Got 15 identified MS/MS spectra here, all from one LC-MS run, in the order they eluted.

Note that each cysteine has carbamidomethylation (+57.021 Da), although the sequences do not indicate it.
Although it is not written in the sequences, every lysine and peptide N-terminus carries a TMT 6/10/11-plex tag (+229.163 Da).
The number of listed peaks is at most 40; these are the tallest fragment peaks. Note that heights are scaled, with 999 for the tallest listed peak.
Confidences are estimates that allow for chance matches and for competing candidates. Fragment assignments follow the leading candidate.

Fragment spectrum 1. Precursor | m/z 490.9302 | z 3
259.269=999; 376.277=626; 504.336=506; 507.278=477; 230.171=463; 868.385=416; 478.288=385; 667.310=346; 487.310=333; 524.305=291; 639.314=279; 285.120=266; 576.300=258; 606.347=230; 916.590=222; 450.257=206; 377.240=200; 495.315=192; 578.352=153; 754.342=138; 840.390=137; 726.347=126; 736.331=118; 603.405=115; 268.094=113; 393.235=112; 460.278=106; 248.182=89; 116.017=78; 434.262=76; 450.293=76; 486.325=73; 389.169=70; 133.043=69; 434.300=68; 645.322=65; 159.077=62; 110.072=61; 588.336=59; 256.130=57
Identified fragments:
mz,ion
376.277,y(1)+ +K
504.336,y(2)+ +Q
603.405,y(3)+ +V
393.235,b(1)+ +Y
450.257,b(2)+ +G
507.278,b(3)+ +G
667.310,b(4)+ +C
754.342,b(5)+ +S
868.385,b(6)+ +N
486.325,y(2)-H2O+
487.310,y(2)-NH3+
736.331,b(5)-H2O+
639.314,a(4)+
726.347,a(5)+
840.390,a(6)+
133.043,imm C(cam)
230.171,intact tag
Plausible peptides:
1. YGGCSNVQK: 99%
Modified residues: only the fixed ones; Formula: C57[13C]8H105N15[15N]2O19S; Intensity explained: 52%; Observed mass: 1469.769 Da

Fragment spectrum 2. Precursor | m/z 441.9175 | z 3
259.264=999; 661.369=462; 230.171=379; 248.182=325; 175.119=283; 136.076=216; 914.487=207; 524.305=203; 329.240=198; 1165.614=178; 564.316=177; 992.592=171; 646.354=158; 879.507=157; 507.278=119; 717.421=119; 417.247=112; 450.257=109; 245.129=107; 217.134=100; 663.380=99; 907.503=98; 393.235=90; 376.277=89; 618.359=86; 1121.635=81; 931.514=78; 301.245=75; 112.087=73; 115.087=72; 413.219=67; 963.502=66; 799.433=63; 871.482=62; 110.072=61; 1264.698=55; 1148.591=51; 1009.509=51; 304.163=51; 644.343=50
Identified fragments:
mz,ion
175.119,y(1)+ +R
304.163,y(2)+ +E
417.247,y(3)+ +L
564.316,y(4)+ +F
661.369,y(5)+ +P
931.514,y(8)+ +GGR
393.235,b(1)+ +Y
450.257,b(2)+ +G
507.278,b(3)+ +G
663.380,b(4)+ +R
907.503,b(6)+ +PF
644.343,y(5)-NH3+
914.487,y(8)-NH3+
646.354,b(4)-NH3+
879.507,a(6)+
112.087,imm R-NH3
136.076,imm Y
230.171,intact tag
Plausible peptides:
1. YGGRPFLER: 99%
Modified residues: only the fixed ones; Formula: C58[13C]4H95N16[15N]O15; Intensity explained: 47%; Observed mass: 1322.731 Da

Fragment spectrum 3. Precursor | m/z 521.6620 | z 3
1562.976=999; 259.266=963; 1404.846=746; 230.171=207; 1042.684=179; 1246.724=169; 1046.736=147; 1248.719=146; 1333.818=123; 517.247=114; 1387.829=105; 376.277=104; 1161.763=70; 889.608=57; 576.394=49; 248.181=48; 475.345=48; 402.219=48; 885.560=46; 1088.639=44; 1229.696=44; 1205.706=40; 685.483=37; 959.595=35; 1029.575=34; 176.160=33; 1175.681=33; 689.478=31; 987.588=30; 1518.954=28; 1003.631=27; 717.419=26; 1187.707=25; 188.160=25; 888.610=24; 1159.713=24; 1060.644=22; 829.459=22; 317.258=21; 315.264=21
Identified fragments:
mz,ion
376.277,y(1)+ +K
475.345,y(2)+ +V
576.394,y(3)+ +T
689.478,y(4)+ +L
1046.736,y(5)+ +K
1161.763,y(6)+ +D
402.219,b(2)+ +GD
517.247,b(3)+ +D
987.588,b(5)+ +KL
1088.639,b(6)+ +T
1187.707,b(7)+ +V
959.595,a(5)+
1060.644,a(6)+
1159.713,a(7)+
1562.976,p+
230.171,intact tag
Plausible peptides:
1. GDDKLTVK: 90%
Modified residues: only the fixed ones; Formula: C61[13C]12H126N13[15N]3O20; Intensity explained: 40%; Observed mass: 1561.964 Da

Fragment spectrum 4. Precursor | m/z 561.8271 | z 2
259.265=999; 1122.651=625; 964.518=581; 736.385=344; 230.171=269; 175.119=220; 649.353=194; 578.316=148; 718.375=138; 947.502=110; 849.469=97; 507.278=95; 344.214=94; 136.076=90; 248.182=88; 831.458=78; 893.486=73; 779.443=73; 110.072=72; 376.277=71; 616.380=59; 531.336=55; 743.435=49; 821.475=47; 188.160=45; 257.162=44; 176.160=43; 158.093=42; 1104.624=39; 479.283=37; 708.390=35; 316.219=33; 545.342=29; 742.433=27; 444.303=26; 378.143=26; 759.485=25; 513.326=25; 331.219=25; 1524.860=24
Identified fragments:
mz,ion
175.119,y(1)+ +R
545.342,y(5)+
616.380,y(6)+ +A
779.443,y(7)+ +Y
344.214,b(1)+ +N
507.278,b(2)+ +Y
578.316,b(3)+ +A
649.353,b(4)+ +A
736.385,b(5)+ +S
849.469,b(6)+ +L
158.093,y(1)-NH3+
257.162,y(2)-NH3+
718.375,b(5)-H2O+
831.458,b(6)-H2O+
316.219,a(1)+
479.283,a(2)+
708.390,a(5)+
821.475,a(6)+
1122.651,p+
136.076,imm Y
230.171,intact tag
Plausible peptides:
1. NYAASLVR: 99%
Modified residues: only the fixed ones; Formula: C47[13C]4H84N13[15N]O14; Intensity explained: 54%; Observed mass: 1121.640 Da

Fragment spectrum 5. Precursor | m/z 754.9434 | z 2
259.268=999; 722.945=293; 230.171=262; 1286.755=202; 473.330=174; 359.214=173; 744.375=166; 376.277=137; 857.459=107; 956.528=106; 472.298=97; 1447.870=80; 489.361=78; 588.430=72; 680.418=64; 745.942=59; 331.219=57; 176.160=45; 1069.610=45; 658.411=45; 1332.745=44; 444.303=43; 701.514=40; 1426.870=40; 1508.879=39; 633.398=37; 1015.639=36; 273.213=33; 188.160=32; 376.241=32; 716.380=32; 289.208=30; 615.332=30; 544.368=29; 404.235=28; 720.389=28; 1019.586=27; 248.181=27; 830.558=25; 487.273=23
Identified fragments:
mz,ion
376.277,y(1)+ +K
489.361,y(2)+ +I
588.430,y(3)+ +V
701.514,y(4)+ +I
830.558,y(5)+ +E
404.235,b(2)+ +SS
487.273,b(3)-CH4SO+
615.332,b(4)-CH4SO+
744.375,b(5)-CH4SO+
857.459,b(6)-CH4SO+
956.528,b(7)-CH4SO+
1069.610,b(8)-CH4SO+
289.208,a(1)+
376.241,a(2)+
722.945,p-CH4SO++
745.942,p-H2O++
1508.879,p+
230.171,intact tag
Plausible peptides:
1. SSM[+15.9949]QEIVIK: 90%
Modified residues: oxidation on M3; Formula: C60[13C]8H119N13[15N]2O20S; Intensity explained: 40%; Observed mass: 1507.872 Da

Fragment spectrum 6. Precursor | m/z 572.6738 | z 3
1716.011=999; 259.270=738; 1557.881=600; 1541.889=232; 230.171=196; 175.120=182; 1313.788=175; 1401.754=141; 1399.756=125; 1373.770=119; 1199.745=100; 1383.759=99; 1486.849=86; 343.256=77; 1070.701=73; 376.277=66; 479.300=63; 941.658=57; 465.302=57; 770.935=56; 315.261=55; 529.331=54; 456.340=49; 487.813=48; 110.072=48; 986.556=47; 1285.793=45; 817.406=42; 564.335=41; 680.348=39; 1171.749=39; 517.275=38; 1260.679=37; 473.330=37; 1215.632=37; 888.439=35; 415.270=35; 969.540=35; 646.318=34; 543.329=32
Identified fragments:
mz,ion
175.120,y(1)+ +R
517.275,y(4)+ +NLD
646.318,y(5)+ +E
1260.679,y(8)+ +QKE
1373.770,y(9)+ +L
343.256,b(1)+ +L
456.340,b(2)+ +L
941.658,b(4)+ +QK
1070.701,b(5)+ +E
1199.745,b(6)+ +E
1313.788,b(7)+ +N
1541.889,b(9)+ +LD
315.261,a(1)+
1171.749,a(6)+
1285.793,a(7)+
1716.011,p+
230.171,intact tag
Plausible peptides:
1. LLQKEENLDR: 99%
Modified residues: only the fixed ones; Formula: C69[13C]8H132N18[15N]2O23; Intensity explained: 49%; Observed mass: 1715.000 Da

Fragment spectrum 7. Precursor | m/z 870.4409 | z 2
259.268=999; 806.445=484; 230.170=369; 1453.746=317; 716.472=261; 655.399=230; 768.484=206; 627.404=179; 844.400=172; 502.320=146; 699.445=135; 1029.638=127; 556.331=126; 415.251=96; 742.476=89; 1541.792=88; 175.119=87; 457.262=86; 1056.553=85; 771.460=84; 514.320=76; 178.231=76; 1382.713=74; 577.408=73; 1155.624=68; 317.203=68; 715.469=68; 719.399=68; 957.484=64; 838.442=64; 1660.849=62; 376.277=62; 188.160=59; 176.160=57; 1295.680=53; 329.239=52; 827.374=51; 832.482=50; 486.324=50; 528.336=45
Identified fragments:
mz,ion
175.119,y(1)+ +R
317.203,b(1)+ +S
719.399,b(5)+
832.482,b(6)+ +I
844.400,y(7)-CH4SO+
957.484,y(8)-CH4SO+
1056.553,y(9)-CH4SO+
1155.624,y(10)-CH4SO+
457.262,b(3)-CH4SO+
556.331,b(4)-CH4SO+
655.399,b(5)-CH4SO+
768.484,b(6)-CH4SO+
838.442,p-CH4SO++
230.170,intact tag
Plausible peptides:
1. SGM[+15.9949]VVIPCSEM[+15.9949]LR: 90%
Modified residues: oxidation on M3 and oxidation on M11; Formula: C69[13C]4H127N18[15N]O23S3; Intensity explained: 31%; Observed mass: 1738.867 Da

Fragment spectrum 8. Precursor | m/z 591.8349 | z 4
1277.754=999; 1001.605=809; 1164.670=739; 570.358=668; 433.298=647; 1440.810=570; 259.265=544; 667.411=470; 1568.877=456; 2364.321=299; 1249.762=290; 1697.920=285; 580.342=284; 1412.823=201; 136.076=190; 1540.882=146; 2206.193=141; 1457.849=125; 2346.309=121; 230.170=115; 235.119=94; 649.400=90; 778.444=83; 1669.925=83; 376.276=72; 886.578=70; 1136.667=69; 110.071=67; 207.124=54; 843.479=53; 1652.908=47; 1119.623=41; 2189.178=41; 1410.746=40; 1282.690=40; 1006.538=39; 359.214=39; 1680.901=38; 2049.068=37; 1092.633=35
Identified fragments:
mz,ion
376.276,y(1)+ +K
433.298,y(2)+ +G
570.358,y(3)+ +H
667.411,y(4)+ +P
359.214,b(1)+ +E
886.578,b(4)+ +GLK
1001.605,b(5)+ +D
1164.670,b(6)+ +Y
1277.754,b(7)+ +L
1440.810,b(8)+ +Y
1568.877,b(9)+ +Q
1697.920,b(10)+ +E
649.400,y(4)-H2O+
778.444,y(5)-H2O+
1680.901,b(10)-NH3+
1136.667,a(6)+
1249.762,a(7)+
1412.823,a(8)+
1540.882,a(9)+
1669.925,a(10)+
2364.321,p+
207.124,int. PH-CO
235.119,int. PH
110.071,imm H
136.076,imm Y
230.170,intact tag
Plausible peptides:
1. EGLKDYLYQEPHGK: 99%
Modified residues: only the fixed ones; Formula: C100[13C]12H173N22[15N]3O30; Intensity explained: 83%; Observed mass: 2363.310 Da

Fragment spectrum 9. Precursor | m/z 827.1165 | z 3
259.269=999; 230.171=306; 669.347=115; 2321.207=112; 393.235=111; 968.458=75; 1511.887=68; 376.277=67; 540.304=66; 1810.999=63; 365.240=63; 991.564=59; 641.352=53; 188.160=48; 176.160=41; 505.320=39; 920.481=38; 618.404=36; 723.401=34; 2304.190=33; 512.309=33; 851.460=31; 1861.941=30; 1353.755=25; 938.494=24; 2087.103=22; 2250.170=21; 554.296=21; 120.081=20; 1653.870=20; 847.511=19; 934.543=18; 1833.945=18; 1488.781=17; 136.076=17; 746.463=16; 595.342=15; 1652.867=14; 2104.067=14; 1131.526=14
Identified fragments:
mz,ion
376.277,y(1)+ +K
505.320,y(2)+ +E
618.404,y(3)+ +L
746.463,y(4)+ +Q
847.511,y(5)+ +T
934.543,y(6)+ +S
991.564,y(7)+ +G
1511.887,y(9)+ +YK
1810.999,y(12)+ +PSD
2087.103,y(14)+ +FE
393.235,b(1)+ +Y
540.304,b(2)+ +F
669.347,b(3)+ +E
968.458,b(6)+ +PSD
1131.526,b(7)+ +Y
1488.781,b(8)+ +K
1861.941,b(12)+
2104.067,b(14)+ +LE
365.240,a(1)+
512.309,a(2)+
641.352,a(3)+
1833.945,a(12)+
120.081,imm F
136.076,imm Y
230.171,intact tag
Plausible peptides:
1. YFEPSDYKGSTQLEK: 99%
Modified residues: only the fixed ones; Formula: C105[13C]12H178N21[15N]3O34; Intensity explained: 48%; Observed mass: 2478.328 Da

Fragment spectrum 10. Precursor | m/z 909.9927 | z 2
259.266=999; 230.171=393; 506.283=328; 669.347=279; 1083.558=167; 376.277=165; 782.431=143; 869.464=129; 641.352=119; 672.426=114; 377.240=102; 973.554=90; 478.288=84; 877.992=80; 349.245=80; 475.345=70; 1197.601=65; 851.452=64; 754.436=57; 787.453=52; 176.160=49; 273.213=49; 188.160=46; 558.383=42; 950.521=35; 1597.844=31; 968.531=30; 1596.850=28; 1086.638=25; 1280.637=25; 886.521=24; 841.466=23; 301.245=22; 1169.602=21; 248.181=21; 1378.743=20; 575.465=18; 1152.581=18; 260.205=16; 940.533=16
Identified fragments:
mz,ion
376.277,y(1)+ +K
475.345,y(2)+ +V
851.452,y(5)+ +DNM[+15.9949]
950.521,y(6)+ +V
377.240,b(1)+ +F
506.283,b(2)+ +E
669.347,b(3)+ +Y
782.431,b(4)+ +I
869.464,b(5)+ +S
968.531,b(6)+ +V
1083.558,b(7)+ +D
1197.601,b(8)+ +N
558.383,y(3)-CH4SO+
672.426,y(4)-CH4SO+
787.453,y(5)-CH4SO+
886.521,y(6)-CH4SO+
973.554,y(7)-CH4SO+
1086.638,y(8)-CH4SO+
1378.743,y(10)-CH4SO+
1280.637,b(9)-CH4SO+
349.245,a(1)+
478.288,a(2)+
641.352,a(3)+
754.436,a(4)+
841.466,a(5)+
940.533,a(6)+
1169.602,a(8)+
877.992,p-CH4SO++
230.171,intact tag
Plausible peptides:
1. FEYISVDNM[+15.9949]VK: 99%
Modified residues: oxidation on M9; Formula: C77[13C]8H133N15[15N]2O24S; Intensity explained: 69%; Observed mass: 1817.971 Da

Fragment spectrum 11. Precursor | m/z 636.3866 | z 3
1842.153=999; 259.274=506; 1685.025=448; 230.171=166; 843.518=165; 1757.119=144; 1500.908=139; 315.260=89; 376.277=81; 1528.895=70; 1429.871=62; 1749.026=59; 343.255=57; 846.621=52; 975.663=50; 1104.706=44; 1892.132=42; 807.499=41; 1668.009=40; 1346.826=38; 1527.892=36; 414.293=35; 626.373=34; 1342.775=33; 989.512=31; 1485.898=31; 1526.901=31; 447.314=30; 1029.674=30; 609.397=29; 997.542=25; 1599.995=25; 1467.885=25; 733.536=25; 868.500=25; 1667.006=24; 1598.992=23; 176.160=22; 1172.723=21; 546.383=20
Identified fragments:
mz,ion
376.277,y(1)+ +K
733.536,y(2)+ +K
846.621,y(3)+ +L
975.663,y(4)+ +E
1104.706,y(5)+ +E
609.397,y(6)++ +I
1346.826,y(7)+ +E
343.255,b(1)+ +I
414.293,b(2)+ +A
1429.871,y(8)-CH4SO+
1500.908,y(9)-CH4SO+
626.373,b(4)-CH4SO+
868.500,b(6)-CH4SO+
997.542,b(7)-CH4SO+
1467.885,b(9)-CH4SO+
315.260,a(1)+
230.171,intact tag
Plausible peptides:
1. IAM[+15.9949]EIEELKK: 90%
Modified residues: oxidation on M3; Formula: C77[13C]12H154N15[15N]3O24S; Intensity explained: 25%; Observed mass: 1906.138 Da

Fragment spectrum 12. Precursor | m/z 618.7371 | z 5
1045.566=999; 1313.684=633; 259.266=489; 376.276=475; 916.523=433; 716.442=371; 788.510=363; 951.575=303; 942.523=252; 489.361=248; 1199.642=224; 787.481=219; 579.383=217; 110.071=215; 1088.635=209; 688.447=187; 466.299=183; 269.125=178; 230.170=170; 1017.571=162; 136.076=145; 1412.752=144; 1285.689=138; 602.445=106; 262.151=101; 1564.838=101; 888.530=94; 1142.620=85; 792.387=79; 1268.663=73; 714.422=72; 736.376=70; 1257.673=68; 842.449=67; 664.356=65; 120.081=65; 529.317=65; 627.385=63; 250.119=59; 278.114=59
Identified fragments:
mz,ion
376.276,y(1)+ +K
489.361,y(2)+ +I
602.445,y(3)+ +L
788.510,y(5)+ +GE
951.575,y(6)+ +Y
1088.635,y(7)+ +H
1564.838,y(11)+
466.299,b(2)+ +VH
579.383,b(3)+ +I
716.442,b(4)+ +H
787.481,b(5)+ +A
916.523,b(6)+ +E
1045.566,b(7)+ +E
1142.620,b(8)+ +P
1199.642,b(9)+ +G
1313.684,b(10)+ +N
1412.752,b(11)+ +V
688.447,a(4)+
888.530,a(6)+
1017.571,a(7)+
1285.689,a(10)+
250.119,int. NY-CO
269.125,int. PGN
278.114,int. NY
110.071,imm H
136.076,imm Y
230.170,intact tag
Plausible peptides:
1. VHIHAEEPGNVLNYAQHYGELIK: 99%
Modified residues: only the fixed ones; Formula: C135[13C]8H219N35[15N]2O39; Intensity explained: 81%; Observed mass: 3088.649 Da

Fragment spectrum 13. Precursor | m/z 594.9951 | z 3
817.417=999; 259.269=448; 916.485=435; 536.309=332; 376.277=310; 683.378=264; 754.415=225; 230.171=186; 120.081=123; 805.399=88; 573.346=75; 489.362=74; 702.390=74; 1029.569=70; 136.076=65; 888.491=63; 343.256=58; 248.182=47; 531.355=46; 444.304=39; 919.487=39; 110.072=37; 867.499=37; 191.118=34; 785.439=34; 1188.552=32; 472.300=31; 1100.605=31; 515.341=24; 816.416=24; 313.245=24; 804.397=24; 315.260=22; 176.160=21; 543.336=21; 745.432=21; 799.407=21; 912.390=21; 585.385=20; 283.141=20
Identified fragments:
mz,ion
376.277,y(1)+ +K
536.309,y(2)+ +C
683.378,y(3)+ +F
754.415,y(4)+ +A
867.499,y(5)+ +I
343.256,b(1)+ +I
444.304,b(2)+ +T
573.346,b(3)+ +E
702.390,b(4)+ +E
817.417,b(5)+ +D
916.485,b(6)+ +V
1029.569,b(7)+ +I
1100.605,b(8)+ +A
799.407,b(5)-H2O+
315.260,a(1)+
888.491,a(6)+
120.081,imm F
230.171,intact tag
Plausible peptides:
1. ITEEDVIAFCK: 99%
Modified residues: only the fixed ones; Formula: C74[13C]8H133N15[15N]2O24S; Intensity explained: 74%; Observed mass: 1781.963 Da

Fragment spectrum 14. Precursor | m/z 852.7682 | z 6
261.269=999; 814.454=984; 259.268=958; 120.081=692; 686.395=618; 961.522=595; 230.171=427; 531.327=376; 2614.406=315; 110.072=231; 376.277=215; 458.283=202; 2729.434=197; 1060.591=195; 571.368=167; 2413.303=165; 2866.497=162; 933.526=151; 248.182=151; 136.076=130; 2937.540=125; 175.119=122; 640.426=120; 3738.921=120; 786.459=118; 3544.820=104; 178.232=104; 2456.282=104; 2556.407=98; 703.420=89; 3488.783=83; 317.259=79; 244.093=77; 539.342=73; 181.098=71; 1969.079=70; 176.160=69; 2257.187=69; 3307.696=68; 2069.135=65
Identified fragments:
mz,ion
175.119,y(1)+ +R
531.327,y(5)+
2614.406,y(19)+
2729.434,y(20)+ +D
2866.497,y(21)+ +H
2937.540,y(22)+ +A
458.283,b(2)+ +LD
571.368,b(3)+ +L
686.395,b(4)+ +D
814.454,b(5)+ +Q
961.522,b(6)+ +F
1060.591,b(7)+ +V
3488.783,y(27)-CH4SO+
786.459,a(5)+
933.526,a(6)+
244.093,int. DQ
110.072,imm H
120.081,imm F
230.171,intact tag
Plausible peptides:
1. LDLDQFVFTPPGPM[+15.9949]GWQAHDSISAEKEEEEKHLDVGSIR: 90%
Modified residues: oxidation on M14; Formula: C219[13C]12H355N54[15N]3O71S; Intensity explained: 60%; Observed mass: 5110.566 Da

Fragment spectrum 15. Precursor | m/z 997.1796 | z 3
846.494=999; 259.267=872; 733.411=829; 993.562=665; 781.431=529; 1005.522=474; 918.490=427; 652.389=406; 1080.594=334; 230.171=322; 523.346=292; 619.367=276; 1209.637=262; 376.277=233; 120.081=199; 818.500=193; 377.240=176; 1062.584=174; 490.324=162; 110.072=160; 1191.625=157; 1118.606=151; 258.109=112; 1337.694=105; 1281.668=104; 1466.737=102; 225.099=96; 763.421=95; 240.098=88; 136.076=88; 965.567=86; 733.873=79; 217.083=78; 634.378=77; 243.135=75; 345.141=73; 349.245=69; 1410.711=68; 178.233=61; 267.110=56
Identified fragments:
mz,ion
376.277,y(1)+ +K
523.346,y(2)+ +F
652.389,y(3)+ +E
781.431,y(4)+ +E
918.490,y(5)+ +H
1005.522,y(6)+ +S
1118.606,y(7)+ +L
1281.668,y(8)+ +Y
1410.711,y(9)+ +E
377.240,b(1)+ +F
490.324,b(2)+ +L
619.367,b(3)+ +E
733.411,b(4)+ +N
846.494,b(5)+ +L
993.562,b(6)+ +F
1080.594,b(7)+ +S
1209.637,b(8)+ +E
1337.694,b(9)+ +Q
1466.737,b(10)+ +E
634.378,y(3)-H2O+
763.421,y(4)-H2O+
1062.584,b(7)-H2O+
1191.625,b(8)-H2O+
349.245,a(1)+
818.500,a(5)+
965.567,a(6)+
217.083,int. SE
225.099,int. SH
240.098,int. EQ-H2O
243.135,int. LE
258.109,int. EQ
267.110,int. HE
345.141,int. SEQ
110.072,imm H
120.081,imm F
136.076,imm Y
230.171,intact tag
Plausible peptides:
1. FLENLFSEQEIEYLSHEEFK: 99%
Modified residues: only the fixed ones; Formula: C133[13C]8H207N27[15N]2O42; Intensity explained: 90%; Observed mass: 2988.517 Da

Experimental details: Sample from Bacillus subtilis PY79. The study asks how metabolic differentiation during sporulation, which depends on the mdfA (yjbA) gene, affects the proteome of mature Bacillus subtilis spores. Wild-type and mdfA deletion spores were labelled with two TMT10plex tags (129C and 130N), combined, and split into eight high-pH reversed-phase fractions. Sample conditions: strain: PY79; material: mature spores; extract: high pH reversed-phase peptide fraction; fraction: 4. The protease used was trypsin. Recorded on Orbitrap Fusion.